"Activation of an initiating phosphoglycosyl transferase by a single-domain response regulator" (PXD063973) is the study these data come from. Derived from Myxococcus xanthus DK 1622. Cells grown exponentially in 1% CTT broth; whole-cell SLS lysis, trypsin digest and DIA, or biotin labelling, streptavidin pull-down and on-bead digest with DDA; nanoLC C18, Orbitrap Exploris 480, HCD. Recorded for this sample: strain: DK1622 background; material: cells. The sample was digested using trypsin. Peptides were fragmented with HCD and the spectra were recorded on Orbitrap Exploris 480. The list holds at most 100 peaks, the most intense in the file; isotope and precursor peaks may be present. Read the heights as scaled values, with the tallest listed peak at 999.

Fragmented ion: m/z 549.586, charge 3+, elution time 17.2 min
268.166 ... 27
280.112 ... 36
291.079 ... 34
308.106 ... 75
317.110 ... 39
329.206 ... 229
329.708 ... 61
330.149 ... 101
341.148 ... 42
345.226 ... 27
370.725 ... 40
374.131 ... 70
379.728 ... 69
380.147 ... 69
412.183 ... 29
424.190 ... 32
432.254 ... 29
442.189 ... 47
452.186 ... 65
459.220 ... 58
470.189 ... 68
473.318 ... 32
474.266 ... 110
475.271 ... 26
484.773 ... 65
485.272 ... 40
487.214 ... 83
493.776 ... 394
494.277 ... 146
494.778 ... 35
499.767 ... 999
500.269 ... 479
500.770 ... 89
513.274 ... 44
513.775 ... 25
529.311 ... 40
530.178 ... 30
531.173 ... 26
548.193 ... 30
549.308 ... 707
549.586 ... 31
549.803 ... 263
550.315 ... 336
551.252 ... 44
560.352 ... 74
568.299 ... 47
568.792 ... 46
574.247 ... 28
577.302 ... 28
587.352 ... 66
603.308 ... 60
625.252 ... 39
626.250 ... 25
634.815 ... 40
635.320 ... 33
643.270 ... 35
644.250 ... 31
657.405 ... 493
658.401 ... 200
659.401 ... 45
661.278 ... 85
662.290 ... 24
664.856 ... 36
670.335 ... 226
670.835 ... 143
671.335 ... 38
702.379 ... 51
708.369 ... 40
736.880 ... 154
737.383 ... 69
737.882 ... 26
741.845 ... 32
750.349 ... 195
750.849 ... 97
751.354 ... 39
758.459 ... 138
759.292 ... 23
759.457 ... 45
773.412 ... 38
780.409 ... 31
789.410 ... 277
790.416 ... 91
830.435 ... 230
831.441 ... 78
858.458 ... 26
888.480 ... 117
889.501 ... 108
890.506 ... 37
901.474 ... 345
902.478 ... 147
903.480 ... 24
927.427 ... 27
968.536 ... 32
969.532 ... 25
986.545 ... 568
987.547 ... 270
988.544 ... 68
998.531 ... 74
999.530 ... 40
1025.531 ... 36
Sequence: FC(+57.02)ADQHVSVEEVAR - 90%
PTMs: carbamidomethylation on C2
Share of listed intensity explained: 20%
Bond coverage: 11 of 13
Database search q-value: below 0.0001
From protein: histidine kinase (MXAN_6865, Q1CX91)
Ions assigned: 280.112 [a2]; 308.106 [b2]; 345.226 [y3]; 380.147 [b6²⁺]; 452.186 [internal ADQH]; 474.266 [y4]; 475.271 [y4 iso1]; 513.274 [y9²⁺]; 513.775 [y9²⁺ iso1]; 568.299 [y10-H2O²⁺]; 568.792 [y10-NH3²⁺]; 577.302 [y10²⁺]; 603.308 [y5]; 634.815 [y11²⁺]; 635.320 [y11²⁺ iso1]; 643.270 [b11-NH3²⁺]; 670.335 [y12²⁺]; 670.835 [y12²⁺ iso1]; 671.335 [y12²⁺ iso2]; 702.379 [y6]; 741.845 [y13-NH3²⁺]; 750.349 [y13²⁺]; 750.849 [y13²⁺ iso1]; 751.354 [y13²⁺ iso2]; 759.292 [b6]; 789.410 [y7]; 790.416 [y7 iso1]; 888.480 [y8]; 1025.531 [y9]
Likely interfering peptide: VPAGDALAVER (2+, m/z 549.30): 268.166 [b3]; 587.352 [y5]; 773.412 [y7]; 830.435 [y8]; 901.474 [y9]; 998.531 [y10]